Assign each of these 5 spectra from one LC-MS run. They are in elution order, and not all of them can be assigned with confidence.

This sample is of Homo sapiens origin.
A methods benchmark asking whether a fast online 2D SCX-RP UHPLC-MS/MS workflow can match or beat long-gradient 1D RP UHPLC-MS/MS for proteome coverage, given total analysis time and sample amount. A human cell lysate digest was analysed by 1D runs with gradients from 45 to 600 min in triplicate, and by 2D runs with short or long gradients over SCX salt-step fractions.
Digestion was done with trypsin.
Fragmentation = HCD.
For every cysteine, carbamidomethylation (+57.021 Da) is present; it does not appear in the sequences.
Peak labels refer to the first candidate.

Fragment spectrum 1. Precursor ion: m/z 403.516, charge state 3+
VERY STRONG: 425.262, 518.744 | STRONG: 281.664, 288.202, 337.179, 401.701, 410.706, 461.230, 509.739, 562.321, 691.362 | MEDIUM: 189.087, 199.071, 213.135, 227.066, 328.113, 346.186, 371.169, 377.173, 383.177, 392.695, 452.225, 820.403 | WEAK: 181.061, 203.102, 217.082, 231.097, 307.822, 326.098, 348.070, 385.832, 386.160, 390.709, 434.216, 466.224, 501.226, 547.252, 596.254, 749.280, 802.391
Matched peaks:
m/z 189.087: internal DT-CO
m/z 199.071: internal DT-H2O
m/z 203.102: internal TE-CO
m/z 213.135: y3++
m/z 217.082: internal DT
m/z 231.097: internal TE
m/z 281.664: y4++
m/z 288.202: y2
m/z 307.822: y7+++
m/z 337.179: y5-H2O++
m/z 346.186: y5++
m/z 401.701: y6-H2O++
m/z 410.706: y6++
m/z 425.262: y3
m/z 452.225: y7-H2O++
m/z 461.230: y7++
m/z 509.739: y8-H2O++
m/z 518.744: y8++
m/z 562.321: y4
m/z 691.362: y5
m/z 802.391: y6-H2O
m/z 820.403: y6
Proposed sequence: [+43.0058]-EDTEEHHLR (very high, 99%)
Modifications: carbamylation on the N-terminus | Elemental formula: C48H73N17O20 | Neutral mass: 1207.526 Da

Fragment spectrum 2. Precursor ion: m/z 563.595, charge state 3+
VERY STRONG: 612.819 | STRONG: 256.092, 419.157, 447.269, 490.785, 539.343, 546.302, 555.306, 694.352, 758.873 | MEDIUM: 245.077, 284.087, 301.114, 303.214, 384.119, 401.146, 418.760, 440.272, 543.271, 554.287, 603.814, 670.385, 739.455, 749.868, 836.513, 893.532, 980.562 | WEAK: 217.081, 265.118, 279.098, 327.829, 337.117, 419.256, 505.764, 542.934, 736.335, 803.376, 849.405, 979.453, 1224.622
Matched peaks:
m/z 217.081: internal ES
m/z 245.077: internal DE
m/z 279.098: internal YD
m/z 284.087: b2-NH3
m/z 301.114: b2
m/z 303.214: y2
m/z 418.760: y7++
m/z 440.272: y3
m/z 447.269: y8++
m/z 490.785: y9++
m/z 539.343: y4
m/z 546.302: y10-H2O++
m/z 555.306: y10++
m/z 603.814: y11-H2O++
m/z 612.819: y11++
m/z 694.352: y12++
m/z 739.455: y6
m/z 749.868: y13-H2O++
m/z 758.873: y13++
m/z 836.513: y7
m/z 893.532: y8
m/z 980.562: y9
m/z 1224.622: y11
Proposed sequence: [+43.0058]-QEYDESGPSIVHRK picked at isotope +1 (moderate, 75%); else [+43.0058]-Q[+0.9840]EYDESGPSIVHRK (very low, 15%)
Neutral mass: 1687.763 Da (M+1 peak)

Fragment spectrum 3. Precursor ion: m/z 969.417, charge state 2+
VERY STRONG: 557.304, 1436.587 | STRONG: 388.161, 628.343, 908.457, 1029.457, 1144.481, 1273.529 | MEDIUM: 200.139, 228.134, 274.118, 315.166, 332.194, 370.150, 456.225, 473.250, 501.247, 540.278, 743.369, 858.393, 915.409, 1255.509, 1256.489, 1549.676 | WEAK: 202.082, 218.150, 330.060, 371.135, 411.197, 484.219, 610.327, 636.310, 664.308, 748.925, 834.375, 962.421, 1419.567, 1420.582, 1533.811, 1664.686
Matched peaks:
m/z 200.139: y2-H2O
m/z 202.082: internal SN
m/z 218.150: y2
m/z 228.134: internal NI
m/z 274.118: b2
m/z 315.166: y3-NH3
m/z 332.194: y3
m/z 370.150: b3-H2O
m/z 371.135: b3-NH3
m/z 388.161: b3
m/z 411.197: internal APQN
m/z 473.250: a4
m/z 484.219: b4-NH3
m/z 501.247: b4
m/z 540.278: y5-NH3
m/z 557.304: y5
m/z 628.343: y6
m/z 636.310: a5
m/z 664.308: b5
m/z 743.369: y7
m/z 858.393: y8
m/z 915.409: y9
m/z 1029.457: y10
m/z 1144.481: y11
m/z 1255.509: y12-H2O
m/z 1256.489: y12-NH3
m/z 1273.529: y12
m/z 1419.567: y13-NH3
m/z 1420.582: y13-NH3 M+1
m/z 1436.587: y13
m/z 1549.676: y14
Proposed sequence: WSNIYEDNGDDAPQNAK picked at isotope +1 (high, 90%)
Modifications: none | Elemental formula: C82H117N23O32 | Protein: UPF0690 protein C1orf52 (C1orf52, Q8N6N3) | Neutral mass: 1936.819 Da (M+1 peak)

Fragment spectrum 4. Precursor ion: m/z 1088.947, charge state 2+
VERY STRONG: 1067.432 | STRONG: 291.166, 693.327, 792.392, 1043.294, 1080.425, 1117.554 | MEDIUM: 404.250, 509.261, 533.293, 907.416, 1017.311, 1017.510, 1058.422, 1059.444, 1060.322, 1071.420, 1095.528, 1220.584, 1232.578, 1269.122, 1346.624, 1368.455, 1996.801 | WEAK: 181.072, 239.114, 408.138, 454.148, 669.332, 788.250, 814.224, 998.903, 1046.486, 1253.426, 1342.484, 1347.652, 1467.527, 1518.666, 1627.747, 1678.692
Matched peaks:
m/z 181.072: b1
m/z 291.166: y3
m/z 404.250: y4
m/z 533.293: y5
m/z 693.327: y6
m/z 792.392: y7
m/z 907.416: y8
m/z 998.903: y18++
m/z 1043.294: b9-NH3
m/z 1060.322: b9
m/z 1080.425: precursor-NH3++
m/z 1117.554: y10
m/z 1232.578: y11
m/z 1253.426: b11-NH3
m/z 1346.624: y12
m/z 1368.455: b12-NH3
m/z 1467.527: b13-NH3
m/z 1518.666: y14
m/z 1678.692: y15
m/z 1996.801: y18
Proposed sequence: [+43.0058]-HTGCCGDNDPIDVCEIGSK (very high, 99%)
Modifications: carbamylation on the N-terminus | Elemental formula: C84H133N27O35S3 | Protein: Inorganic pyrophosphatase (PPA1, Q15181) | Neutral mass: 2175.879 Da

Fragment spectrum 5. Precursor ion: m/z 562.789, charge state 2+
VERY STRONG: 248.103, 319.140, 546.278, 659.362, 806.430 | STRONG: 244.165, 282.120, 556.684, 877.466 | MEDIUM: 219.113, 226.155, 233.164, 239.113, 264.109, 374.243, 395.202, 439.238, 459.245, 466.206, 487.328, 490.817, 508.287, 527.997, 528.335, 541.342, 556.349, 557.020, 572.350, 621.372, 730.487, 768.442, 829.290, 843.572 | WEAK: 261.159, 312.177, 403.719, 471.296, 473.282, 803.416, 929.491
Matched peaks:
m/z 219.113: internal FA
m/z 233.164: internal FI-CO
m/z 248.103: b2
m/z 261.159: internal FI
m/z 312.177: y2
m/z 319.140: b3
m/z 395.202: y6-NH3++
m/z 403.719: y6++
m/z 439.238: y7++
m/z 459.245: y3
m/z 466.206: b4
m/z 546.278: y4
m/z 659.362: y5
m/z 806.430: y6
m/z 877.466: y7
Proposed sequence: [+43.0058]-GFAFISFHR (very high, 99%)
Modifications: carbamylation on the N-terminus | Elemental formula: C54H73N15O12 | Protein: Eukaryotic translation initiation factor 3 subunit G (EIF3G, O75821) | Neutral mass: 1123.563 Da